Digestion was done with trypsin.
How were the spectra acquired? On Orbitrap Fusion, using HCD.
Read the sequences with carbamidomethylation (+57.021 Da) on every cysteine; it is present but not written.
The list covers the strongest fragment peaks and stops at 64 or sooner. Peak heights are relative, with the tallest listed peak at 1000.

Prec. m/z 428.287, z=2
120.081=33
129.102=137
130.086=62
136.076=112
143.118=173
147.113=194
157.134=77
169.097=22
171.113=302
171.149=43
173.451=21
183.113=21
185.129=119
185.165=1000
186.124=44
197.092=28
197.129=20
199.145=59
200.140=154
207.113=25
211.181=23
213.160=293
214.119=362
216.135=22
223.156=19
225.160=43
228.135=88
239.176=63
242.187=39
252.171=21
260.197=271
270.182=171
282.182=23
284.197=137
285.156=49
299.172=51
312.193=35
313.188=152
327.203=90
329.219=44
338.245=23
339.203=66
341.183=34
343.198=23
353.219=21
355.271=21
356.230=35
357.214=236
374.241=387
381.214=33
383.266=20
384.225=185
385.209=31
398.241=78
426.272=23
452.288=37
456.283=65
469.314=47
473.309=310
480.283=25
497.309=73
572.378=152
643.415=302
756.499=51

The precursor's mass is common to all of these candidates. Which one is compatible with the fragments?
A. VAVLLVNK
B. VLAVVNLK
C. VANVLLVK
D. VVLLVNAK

Best fit: B
Matches (b and y ions) = 6 for A, 10 for B, 6 for C and 5 for D.

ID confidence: 99%
Ion assignments: 147.113 is y(1); 260.197 is y(2); 374.241 is y(3); 473.309 is y(4); 572.378 is y(5); 643.415 is y(6); 756.499 is y(7); 213.160 is b(2); 284.197 is b(3); 383.266 is b(4); 129.102 is y(1)-H2O; 130.086 is y(1)-NH3; 242.187 is y(2)-H2O; 356.230 is y(3)-H2O; 357.214 is y(3)-NH3; 456.283 is y(4)-NH3; 185.165 is a(2); 355.271 is a(4); 143.118 is internal-AV-CO; 157.134 is internal-LA-CO; 171.113 is internal-AV; 171.149 is internal-VV-CO; 185.129 is internal-LA; 186.124 is internal-VN-CO; 199.145 is internal-VV; 200.140 is internal-NL-CO; 214.119 is internal-VN; 228.135 is internal-NL; 270.182 is internal-AVV; 313.188 is internal-VVN; 327.203 is internal-VNL; 384.225 is internal-AVVN; 426.272 is internal-VVNL